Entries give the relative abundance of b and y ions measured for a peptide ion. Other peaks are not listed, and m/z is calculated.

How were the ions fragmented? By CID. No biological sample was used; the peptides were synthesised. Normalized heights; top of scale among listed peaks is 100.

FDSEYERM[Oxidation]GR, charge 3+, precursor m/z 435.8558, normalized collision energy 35
175.119 : 1 [y1]
190.092 : 1 [y3 2+]
232.140 : 1 [y2]
263.103 : 24 [b2]
268.142 : 2 [y4 2+]
332.663 : 2 [y5 2+]
350.135 : 1 [b3]
379.176 : 1 [y3]
414.195 : 22 [y6 2+]
478.716 : 7 [y7 2+]
479.177 : 7 [b4]
522.232 : 100 [y8 2+]
535.277 : 1 [y4]
566.224 : 1 [b9 2+]
579.746 : 61 [y9 2+]
642.241 : 1 [b5]
771.283 : 1 [b6]

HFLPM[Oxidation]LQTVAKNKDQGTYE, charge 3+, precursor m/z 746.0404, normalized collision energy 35
248.139 : 1 [b4 2+]
285.135 : 28 [b2]
311.124 : 7 [y2]
321.657 : 3 [b5 2+]
378.199 : 2 [b6 2+]
398.219 : 13 [b3]
412.171 : 1 [y3]
420.690 : 1 [y7 2+]
442.228 : 4 [b7 2+]
469.193 : 3 [y4]
477.712 : 1 [y8 2+]
492.752 : 10 [b8 2+]
495.271 : 1 [b4]
541.759 : 4 [y9 2+]
542.286 : 2 [b9 2+]
577.278 : 6 [y10 2+]
577.805 : 6 [b10 2+]
597.251 : 16 [y5]
626.812 : 4 [y11 2+]
641.852 : 1 [b11 2+]
642.307 : 17 [b5]
677.336 : 7 [y12 2+]
698.874 : 3 [b12 2+]
712.278 : 9 [y6]
755.391 : 9 [b6]
762.921 : 7 [b13 2+]
797.907 : 2 [y14 2+]
820.435 : 32 [b14 2+]
840.373 : 8 [y7]
871.425 : 7 [y15 2+]
883.449 : 7 [b7]
884.464 : 8 [b15 2+]
912.975 : 10 [b16 2+]
919.951 : 98 [y16 2+]
954.416 : 26 [y8]
963.499 : 17 [b17 2+]
976.493 : 100 [y17 2+]
984.497 : 5 [b8]
1045.030 : 5 [b18 2+]
1050.027 : 56 [y18 2+]
1082.511 : 12 [y9]
1083.566 : 14 [b9]
1153.548 : 13 [y10]
1154.603 : 14 [b10]
1252.617 : 3 [y11]
1282.698 : 1 [b11]
1353.664 : 4 [y12]
1481.723 : 1 [y13]
1594.807 : 1 [y14]

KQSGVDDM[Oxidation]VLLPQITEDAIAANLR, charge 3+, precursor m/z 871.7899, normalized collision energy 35
257.161 : 1 [b2]
288.203 : 3 [y2]
308.158 : 1 [b6 2+]
329.206 : 1 [y6 2+]
344.193 : 1 [b3]
401.214 : 1 [b4]
402.246 : 15 [y3]
422.238 : 1 [y8 2+]
439.190 : 2 [b8 2+]
473.283 : 27 [y4]
486.759 : 1 [y9 2+]
500.283 : 3 [b5]
537.283 : 1 [y10 2+]
544.320 : 42 [y5]
545.266 : 13 [b10 2+]
593.825 : 6 [y11 2+]
601.808 : 11 [b11 2+]
615.310 : 4 [b6]
650.334 : 2 [b12 2+]
657.404 : 22 [y6]
706.381 : 100 [y13 2+]
714.364 : 9 [b13 2+]
728.441 : 15 [y7]
730.337 : 5 [b7]
762.923 : 22 [y14 2+]
770.906 : 26 [b14 2+]
819.465 : 9 [y15 2+]
821.429 : 14 [b15 2+]
843.468 : 36 [y8]
877.372 : 3 [b8]
885.951 : 4 [b16 2+]
942.517 : 4 [y17 2+]
943.464 : 11 [b17 2+]
972.511 : 16 [y9]
976.440 : 8 [b9]
978.983 : 30 [b18 2+]
1035.525 : 51 [b19 2+]
1057.544 : 6 [y19 2+]
1071.043 : 56 [b20 2+]
1073.559 : 28 [y10]
1089.525 : 17 [b10]
1106.562 : 44 [b21 2+]
1107.078 : 44 [y20 2+]
1135.589 : 1 [y21 2+]
1163.583 : 14 [b22 2+]
1186.643 : 10 [y11]
1202.609 : 64 [b11]
1220.125 : 15 [b23 2+]
1299.661 : 1 [b12]
1314.701 : 2 [y12]
1411.754 : 24 [y13]
1427.720 : 1 [b13]
1524.838 : 2 [y14]
1540.804 : 1 [b14]
1637.922 : 1 [y15]
1641.852 : 1 [b15]
1884.026 : 1 [y17]
1885.921 : 1 [b17]

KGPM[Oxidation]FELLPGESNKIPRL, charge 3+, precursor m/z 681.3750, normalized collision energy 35
283.176 : 2 [b3]
288.203 : 3 [y2]
289.144 : 1 [b5 2+]
313.721 : 4 [y5 2+]
353.665 : 6 [b6 2+]
370.742 : 6 [y6 2+]
385.256 : 35 [y3]
410.207 : 3 [b7 2+]
414.259 : 18 [y7 2+]
430.212 : 2 [b4]
478.780 : 4 [y8 2+]
498.340 : 38 [y4]
507.291 : 4 [y9 2+]
515.276 : 5 [b9 2+]
543.786 : 8 [b10 2+]
555.817 : 100 [y10 2+]
577.280 : 10 [b5]
608.308 : 6 [b11 2+]
612.359 : 49 [y11 2+]
626.435 : 29 [y5]
651.824 : 18 [b12 2+]
706.323 : 8 [b6]
733.422 : 11 [y13 2+]
740.478 : 18 [y6]
772.893 : 6 [b14 2+]
806.956 : 13 [y14 2+]
819.407 : 25 [b7]
827.510 : 19 [y7]
829.435 : 17 [b15 2+]
877.961 : 4 [b16 2+]
880.474 : 6 [y15 2+]
929.001 : 4 [y16 2+]
932.491 : 48 [b8]
956.011 : 21 [b17 2+]
956.552 : 25 [y8]
957.511 : 35 [y17 2+]
1013.574 : 9 [y9]
1029.544 : 1 [b9]
1086.565 : 4 [b10]
1110.627 : 38 [y10]
1215.608 : 4 [b11]
1223.711 : 3 [y11]
1302.640 : 1 [b12]
1336.795 : 1 [y12]
1416.683 : 1 [b13]

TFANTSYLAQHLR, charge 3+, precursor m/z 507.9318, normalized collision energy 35
175.119 : 1 [y1]
213.135 : 1 [y3 2+]
249.123 : 17 [b2]
277.164 : 1 [y4 2+]
288.203 : 1 [y2]
312.682 : 1 [y5 2+]
320.160 : 2 [b3]
369.224 : 1 [y6 2+]
425.262 : 1 [y3]
434.203 : 1 [b4]
450.756 : 1 [y7 2+]
494.272 : 3 [y8 2+]
535.251 : 1 [b5]
544.796 : 5 [y9 2+]
553.320 : 1 [y4]
601.817 : 18 [y10 2+]
617.796 : 1 [b11 2+]
622.283 : 1 [b6]
624.358 : 1 [y5]
637.336 : 100 [y11 2+]
674.338 : 1 [b12 2+]
710.870 : 4 [y12 2+]
737.442 : 1 [y6]
785.346 : 1 [b7]
898.430 : 1 [b8]
900.505 : 1 [y7]
969.468 : 1 [b9]
987.537 : 1 [y8]
1088.585 : 1 [y9]

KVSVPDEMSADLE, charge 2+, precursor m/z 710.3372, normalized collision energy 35
228.171 : 1 [b2]
261.145 : 9 [y2]
315.203 : 2 [b3]
376.171 : 3 [y3]
378.200 : 1 [b7 2+]
414.271 : 59 [b4]
443.721 : 1 [b8 2+]
447.209 : 3 [y4]
487.237 : 1 [b9 2+]
511.324 : 1 [b5]
534.241 : 11 [y5]
580.269 : 13 [b11 2+]
626.351 : 4 [b6]
636.811 : 43 [b12 2+]
665.281 : 8 [y6]
755.393 : 9 [b7]
794.324 : 2 [y7]
886.434 : 22 [b8]
909.351 : 2 [y8]
973.466 : 8 [b9]
1006.403 : 100 [y9]
1044.503 : 14 [b10]
1105.472 : 5 [y10]
1159.530 : 27 [b11]
1192.504 : 5 [y11]
1272.614 : 12 [b12]
1291.572 : 1 [y12]

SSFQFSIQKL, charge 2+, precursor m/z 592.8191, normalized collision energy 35
175.071 : 1 [b2]
260.197 : 52 [y2]
322.140 : 6 [b3]
388.255 : 41 [y3]
432.253 : 13 [y7 2+]
450.198 : 30 [b4]
501.340 : 21 [y4]
505.787 : 92 [y8 2+]
527.272 : 100 [b9 2+]
549.303 : 12 [y9 2+]
597.267 : 21 [b5]
684.299 : 27 [b6]
735.440 : 54 [y6]
797.383 : 27 [b7]
863.499 : 32 [y7]
925.441 : 70 [b8]
1010.567 : 18 [y8]
1053.536 : 24 [b9]